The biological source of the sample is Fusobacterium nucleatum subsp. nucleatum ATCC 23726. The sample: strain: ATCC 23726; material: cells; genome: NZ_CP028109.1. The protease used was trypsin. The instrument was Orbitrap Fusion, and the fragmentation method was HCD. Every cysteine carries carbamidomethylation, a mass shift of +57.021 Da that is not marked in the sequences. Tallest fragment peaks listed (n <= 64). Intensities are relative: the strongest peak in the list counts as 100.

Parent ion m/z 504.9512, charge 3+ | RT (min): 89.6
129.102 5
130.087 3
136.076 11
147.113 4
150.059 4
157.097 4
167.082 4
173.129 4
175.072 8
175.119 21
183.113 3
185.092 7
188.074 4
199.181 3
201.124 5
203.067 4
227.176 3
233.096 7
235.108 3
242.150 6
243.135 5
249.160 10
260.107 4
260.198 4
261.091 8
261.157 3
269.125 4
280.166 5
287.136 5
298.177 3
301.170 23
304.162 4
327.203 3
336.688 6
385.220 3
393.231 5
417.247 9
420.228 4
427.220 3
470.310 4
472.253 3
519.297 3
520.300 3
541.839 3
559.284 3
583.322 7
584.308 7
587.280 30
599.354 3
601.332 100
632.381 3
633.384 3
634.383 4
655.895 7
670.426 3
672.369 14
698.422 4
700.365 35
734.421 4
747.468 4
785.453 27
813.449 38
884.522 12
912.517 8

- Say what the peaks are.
  175.119 y(1)
304.162 y(2)
417.247 y(3)
601.332 y(5)
301.170 y(5)++
541.839 y(9)++
599.354 y(10)++
655.895 y(11)++
203.067 b(2)
587.280 b(5)
700.365 b(6)
813.449 b(7)
912.517 b(8)
287.136 y(2)-NH3
583.322 y(5)-H2O
584.308 y(5)-NH3
175.072 a(2)
559.284 a(5)
672.369 a(6)
785.453 a(7)
884.522 a(8)
157.097 internal-PS-CO
167.082 internal-PS-H2O
173.129 internal-SL-CO
183.113 internal-SL-H2O
185.092 internal-PS
199.181 internal-LI-CO
201.124 internal-SL
227.176 internal-LI
243.135 internal-IE
280.166 internal-PSI-H2O
298.177 internal-PSI
385.220 internal-LDR
427.220 internal-PSIE
472.253 internal-SLDR

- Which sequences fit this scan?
  DSLDRLIVPSIER
P(correct): 99%